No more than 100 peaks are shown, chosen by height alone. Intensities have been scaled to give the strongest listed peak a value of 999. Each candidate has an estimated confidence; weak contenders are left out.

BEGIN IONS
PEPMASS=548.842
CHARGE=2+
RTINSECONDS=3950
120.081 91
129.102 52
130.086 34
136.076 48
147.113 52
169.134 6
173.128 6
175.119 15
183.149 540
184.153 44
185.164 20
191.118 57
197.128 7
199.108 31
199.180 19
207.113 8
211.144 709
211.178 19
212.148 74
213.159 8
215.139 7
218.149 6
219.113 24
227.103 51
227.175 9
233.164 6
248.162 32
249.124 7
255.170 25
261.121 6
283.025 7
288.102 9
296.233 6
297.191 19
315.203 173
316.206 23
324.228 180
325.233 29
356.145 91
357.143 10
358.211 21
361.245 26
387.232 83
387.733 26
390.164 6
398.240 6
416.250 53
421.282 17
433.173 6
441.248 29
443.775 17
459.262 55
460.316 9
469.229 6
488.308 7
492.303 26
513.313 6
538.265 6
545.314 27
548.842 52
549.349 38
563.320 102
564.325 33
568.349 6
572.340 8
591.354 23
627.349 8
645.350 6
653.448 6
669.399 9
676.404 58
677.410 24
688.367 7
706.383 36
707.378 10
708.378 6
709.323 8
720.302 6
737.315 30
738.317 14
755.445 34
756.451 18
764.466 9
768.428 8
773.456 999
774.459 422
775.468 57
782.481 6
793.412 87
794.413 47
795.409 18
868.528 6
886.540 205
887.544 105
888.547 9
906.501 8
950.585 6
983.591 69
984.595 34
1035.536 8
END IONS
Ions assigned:
147.113,y1 +K
218.149,y2 +A
315.203,y3 +P
416.250,y4 +T
563.320,y5 +F
676.404,y6 +I
773.456,y7 +P
387.232,y7++
886.540,y8 +L
443.775,y8++
983.591,y9 +P
492.303,y9++
211.144,b2 +LP
324.228,b3 +L
421.282,b4 +P
782.481,b7 +IFT
129.102,y1-H2O
130.086,y1-NH3
297.191,y3-H2O
398.240,y4-H2O
545.314,y5-H2O
755.445,y7-H2O
868.528,y8-H2O
764.466,b7-H2O
183.149,a2
296.233,a3
548.842,p++
199.108,int(TP)
249.124,int(FT)
358.211,int(PIF)
459.262,int(PIFT)
568.349,int(PLPIF)
627.349,int(PIFTPA)
669.399,int(PLPIFT)
120.081,imm F
184.153,a2 13C
212.148,b2 13C
316.206,y3 13C
325.233,b3 13C
387.733,y7++ 13C
549.349,p++ 13C
564.325,y5 13C
677.410,y6 13C
756.451,y7-H2O 13C
774.459,y7 13C
775.468,y7 13C2
887.544,y8 13C
888.547,y8 13C2
984.595,y9 13C
First choice: LPLPIFTPAK
P(correct): 0.99
Other contenders: -
Modified residues: none; Formula: C55H89N11O12; Bonds covered: 9 of 9; Protein's organism: Homo sapiens; Order not fixed by the main ion series: none

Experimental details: Material from Homo sapiens was analysed. Fragmentation: HCD.